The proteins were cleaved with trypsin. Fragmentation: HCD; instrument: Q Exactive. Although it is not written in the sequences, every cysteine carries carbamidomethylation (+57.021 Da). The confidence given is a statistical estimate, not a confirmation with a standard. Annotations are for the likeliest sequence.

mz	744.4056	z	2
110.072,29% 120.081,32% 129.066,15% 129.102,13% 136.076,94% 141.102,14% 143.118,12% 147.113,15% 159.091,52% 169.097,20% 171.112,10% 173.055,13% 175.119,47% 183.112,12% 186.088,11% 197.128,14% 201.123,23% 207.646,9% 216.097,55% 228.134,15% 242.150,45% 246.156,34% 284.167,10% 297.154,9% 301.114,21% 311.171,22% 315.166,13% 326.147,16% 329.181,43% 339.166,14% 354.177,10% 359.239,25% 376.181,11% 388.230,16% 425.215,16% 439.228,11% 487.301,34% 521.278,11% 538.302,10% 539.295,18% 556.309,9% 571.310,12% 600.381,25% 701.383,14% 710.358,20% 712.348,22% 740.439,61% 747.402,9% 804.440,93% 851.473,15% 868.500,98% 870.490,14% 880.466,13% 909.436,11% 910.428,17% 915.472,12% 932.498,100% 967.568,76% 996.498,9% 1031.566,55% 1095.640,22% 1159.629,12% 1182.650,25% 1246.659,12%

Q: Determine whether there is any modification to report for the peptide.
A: Yes. Modification(s): oxidation on M9.

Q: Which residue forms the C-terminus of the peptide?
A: Arginine, R.

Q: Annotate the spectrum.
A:
175.119 → y1+
246.156 → y2+
359.239 → y3+
487.301 → y4+
600.381 → y5+
804.440 → y7+
932.498 → y8+
1031.566 → y9+
1159.629 → y10+
1246.659 → y11+
129.066 → b2+
242.150 → b3+
329.181 → b4+
556.309 → b6+
740.439 → y7-CH4SO+
868.500 → y8-CH4SO+
915.472 → y8-NH3+
967.568 → y9-CH4SO+
311.171 → b4-H2O+
439.228 → b5-H2O+
538.302 → b6-H2O+
297.154 → internal SQV-H2O
315.166 → internal SQV

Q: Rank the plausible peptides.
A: GALSQVQGM(ox)IQLAR
Match confidence: secure

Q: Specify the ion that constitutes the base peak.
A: Peak at m/z 932.498, assigned y8+: the last 8 residues (QGMIQLAR), charge 1+.

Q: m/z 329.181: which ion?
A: m/z 329.181 is assigned as b4+, that is, the first 4 residues (GALS), charge 1+.

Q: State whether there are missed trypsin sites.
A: No missed cleavages.